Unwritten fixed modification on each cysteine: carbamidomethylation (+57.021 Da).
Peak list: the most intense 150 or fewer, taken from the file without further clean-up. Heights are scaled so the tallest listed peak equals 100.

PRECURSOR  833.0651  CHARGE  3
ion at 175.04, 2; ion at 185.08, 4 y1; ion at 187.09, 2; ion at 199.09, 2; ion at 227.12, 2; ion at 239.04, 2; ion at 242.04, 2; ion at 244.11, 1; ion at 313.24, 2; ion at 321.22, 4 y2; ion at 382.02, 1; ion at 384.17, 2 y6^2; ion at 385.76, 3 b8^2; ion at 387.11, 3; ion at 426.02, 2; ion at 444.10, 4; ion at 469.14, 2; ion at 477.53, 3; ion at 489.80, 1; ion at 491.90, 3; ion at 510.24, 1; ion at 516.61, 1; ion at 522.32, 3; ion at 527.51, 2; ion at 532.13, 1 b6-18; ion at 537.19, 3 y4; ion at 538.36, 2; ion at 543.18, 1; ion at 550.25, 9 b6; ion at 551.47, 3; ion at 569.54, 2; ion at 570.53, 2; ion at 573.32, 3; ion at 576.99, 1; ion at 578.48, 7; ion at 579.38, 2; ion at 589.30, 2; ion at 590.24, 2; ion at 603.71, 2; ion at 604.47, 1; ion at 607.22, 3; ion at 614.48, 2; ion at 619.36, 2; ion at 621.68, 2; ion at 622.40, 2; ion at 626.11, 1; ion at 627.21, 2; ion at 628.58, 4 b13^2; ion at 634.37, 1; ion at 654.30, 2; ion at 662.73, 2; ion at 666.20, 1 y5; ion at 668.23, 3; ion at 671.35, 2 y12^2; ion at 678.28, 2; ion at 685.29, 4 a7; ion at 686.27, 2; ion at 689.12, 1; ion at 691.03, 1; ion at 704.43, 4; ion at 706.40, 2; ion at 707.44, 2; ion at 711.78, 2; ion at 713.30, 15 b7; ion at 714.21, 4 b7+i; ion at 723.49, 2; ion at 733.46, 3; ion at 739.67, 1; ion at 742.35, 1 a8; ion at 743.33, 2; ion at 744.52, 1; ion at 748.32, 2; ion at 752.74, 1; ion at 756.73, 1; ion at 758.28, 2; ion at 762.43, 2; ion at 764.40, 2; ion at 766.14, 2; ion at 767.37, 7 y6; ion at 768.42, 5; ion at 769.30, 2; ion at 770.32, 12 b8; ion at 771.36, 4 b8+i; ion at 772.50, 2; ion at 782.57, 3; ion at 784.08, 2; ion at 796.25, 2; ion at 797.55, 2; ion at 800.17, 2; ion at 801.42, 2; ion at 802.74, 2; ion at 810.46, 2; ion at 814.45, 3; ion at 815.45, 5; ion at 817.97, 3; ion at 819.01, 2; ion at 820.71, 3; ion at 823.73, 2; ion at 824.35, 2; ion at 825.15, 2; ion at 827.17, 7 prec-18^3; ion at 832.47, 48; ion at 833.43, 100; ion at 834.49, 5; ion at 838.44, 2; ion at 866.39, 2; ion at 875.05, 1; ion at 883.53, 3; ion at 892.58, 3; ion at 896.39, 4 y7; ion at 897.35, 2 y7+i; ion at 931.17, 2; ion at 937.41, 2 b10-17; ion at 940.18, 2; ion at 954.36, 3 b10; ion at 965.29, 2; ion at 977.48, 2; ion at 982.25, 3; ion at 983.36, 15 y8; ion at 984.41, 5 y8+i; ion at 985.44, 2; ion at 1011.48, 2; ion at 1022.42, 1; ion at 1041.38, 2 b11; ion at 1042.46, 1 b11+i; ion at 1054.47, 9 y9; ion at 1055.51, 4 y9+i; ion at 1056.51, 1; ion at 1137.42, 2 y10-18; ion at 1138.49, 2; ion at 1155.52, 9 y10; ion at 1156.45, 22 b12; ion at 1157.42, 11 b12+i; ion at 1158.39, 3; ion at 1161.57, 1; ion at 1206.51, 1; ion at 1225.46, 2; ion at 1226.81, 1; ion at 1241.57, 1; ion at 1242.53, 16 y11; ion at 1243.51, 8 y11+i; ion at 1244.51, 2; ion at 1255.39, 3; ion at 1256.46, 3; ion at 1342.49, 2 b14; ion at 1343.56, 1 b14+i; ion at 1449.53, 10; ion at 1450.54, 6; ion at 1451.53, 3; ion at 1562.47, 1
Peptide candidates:
#1 R[+10.0083]TGGPAYGPSSDVSTASETESEK[+8.0142]R[+10.0083], 99%
Elemental formula: C82[13C]18H161N21[15N]10O42 | Mass error: +0.5 ppm | Protein: RNA-binding protein FXR2 (FXR2, P51116) | Precursor neutral mass: 2496.173 Da

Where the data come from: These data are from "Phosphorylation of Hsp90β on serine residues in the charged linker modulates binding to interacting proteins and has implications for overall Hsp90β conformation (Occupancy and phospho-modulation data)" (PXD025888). The sample is from Homo sapiens. Mass spectrometer used: Orbitrap Fusion. Fragment m/z values are accurate only to about 0.5.